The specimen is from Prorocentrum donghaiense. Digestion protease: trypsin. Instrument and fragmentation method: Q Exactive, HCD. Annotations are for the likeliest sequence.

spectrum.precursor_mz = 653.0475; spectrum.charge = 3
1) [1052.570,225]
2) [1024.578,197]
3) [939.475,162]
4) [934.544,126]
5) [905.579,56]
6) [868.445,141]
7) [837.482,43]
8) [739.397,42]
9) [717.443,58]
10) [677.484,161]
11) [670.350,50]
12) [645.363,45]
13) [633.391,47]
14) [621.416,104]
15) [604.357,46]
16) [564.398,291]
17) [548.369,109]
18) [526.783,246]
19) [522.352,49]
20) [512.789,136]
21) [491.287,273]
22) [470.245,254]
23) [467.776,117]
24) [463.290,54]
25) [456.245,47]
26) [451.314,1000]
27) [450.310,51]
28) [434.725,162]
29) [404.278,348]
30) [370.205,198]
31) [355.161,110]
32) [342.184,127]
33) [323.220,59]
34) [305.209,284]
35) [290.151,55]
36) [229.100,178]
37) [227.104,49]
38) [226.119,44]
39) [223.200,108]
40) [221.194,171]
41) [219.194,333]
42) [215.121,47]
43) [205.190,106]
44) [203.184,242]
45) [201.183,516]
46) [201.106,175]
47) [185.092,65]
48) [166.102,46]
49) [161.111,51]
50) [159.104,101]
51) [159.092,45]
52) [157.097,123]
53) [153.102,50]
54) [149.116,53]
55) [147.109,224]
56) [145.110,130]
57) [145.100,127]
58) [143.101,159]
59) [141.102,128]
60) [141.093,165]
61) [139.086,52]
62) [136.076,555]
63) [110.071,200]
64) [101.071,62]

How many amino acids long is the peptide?
It contains 11 residues.

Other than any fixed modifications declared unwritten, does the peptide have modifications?
Yes. Modification entry: an iTRAQ 8-plex tag on the N-terminus and an iTRAQ 8-plex tag on K11.

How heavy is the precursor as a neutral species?
(m/z − 1.00728) × 3 = 1956.121 Da.

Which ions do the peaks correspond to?
451.314 is y_1 +K[+304.2054], 564.398 is y_2 +L, 677.484 is y_3 +L, 905.579 is y_5 +PM, 739.397 is b_3 +[+304.2054]-RYD, 370.205 is b_3(2+), 868.445 is b_4 +E, 434.725 is b_4(2+), 939.475 is b_5 +A, 470.245 is b_5(2+), 1052.570 is b_6 +L, 526.783 is b_6(2+), 342.184 is internal LPM, 136.076 is imm(Y), 305.209 is tag ion

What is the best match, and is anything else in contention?
[+304.2054]-RYDEALPMLLK[+304.2054], 99%

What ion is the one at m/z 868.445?
The ion b_4 accounts for m/z 868.445: the first 4 residues (RYDE), charge 1+.